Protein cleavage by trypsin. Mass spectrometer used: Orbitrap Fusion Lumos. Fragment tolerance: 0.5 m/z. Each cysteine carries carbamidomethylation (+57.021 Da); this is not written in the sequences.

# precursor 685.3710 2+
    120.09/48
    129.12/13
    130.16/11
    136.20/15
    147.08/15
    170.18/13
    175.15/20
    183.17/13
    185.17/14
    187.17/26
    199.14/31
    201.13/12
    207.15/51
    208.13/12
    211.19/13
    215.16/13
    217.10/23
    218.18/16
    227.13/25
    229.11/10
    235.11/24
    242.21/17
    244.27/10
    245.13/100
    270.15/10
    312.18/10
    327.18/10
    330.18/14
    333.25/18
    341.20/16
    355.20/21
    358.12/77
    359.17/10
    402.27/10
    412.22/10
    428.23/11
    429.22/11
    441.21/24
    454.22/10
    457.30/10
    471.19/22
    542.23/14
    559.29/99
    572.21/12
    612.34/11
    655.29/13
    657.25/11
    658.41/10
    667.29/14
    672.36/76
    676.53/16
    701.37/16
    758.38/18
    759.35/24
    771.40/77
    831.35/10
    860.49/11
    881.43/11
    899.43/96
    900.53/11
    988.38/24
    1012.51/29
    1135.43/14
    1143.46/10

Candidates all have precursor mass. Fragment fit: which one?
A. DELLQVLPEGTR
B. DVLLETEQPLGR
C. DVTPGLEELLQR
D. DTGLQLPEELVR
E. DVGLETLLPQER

Option A: DELLQVLPEGTR. The matched b and y ions number 10 for A, 3 for B, 4 for C, 3 for D and 3 for E.

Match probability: 99%
Peaks accounted for:
175.15 → y1 +R
333.25 → y3 +GT
559.29 → y5 +PE
672.36 → y6 +L
771.40 → y7 +V
899.43 → y8 +Q
1012.51 → y9 +L
245.13 → b2 +DE
358.12 → b3 +L
471.19 → b4 +L
542.23 → y5-NH3
655.29 → y6-NH3
881.43 → y8-H2O
227.13 → b2-H2O
217.10 → a2
330.18 → a3
676.53 → precursor-H2O++
359.17 → b3 13C
900.53 → y8 13C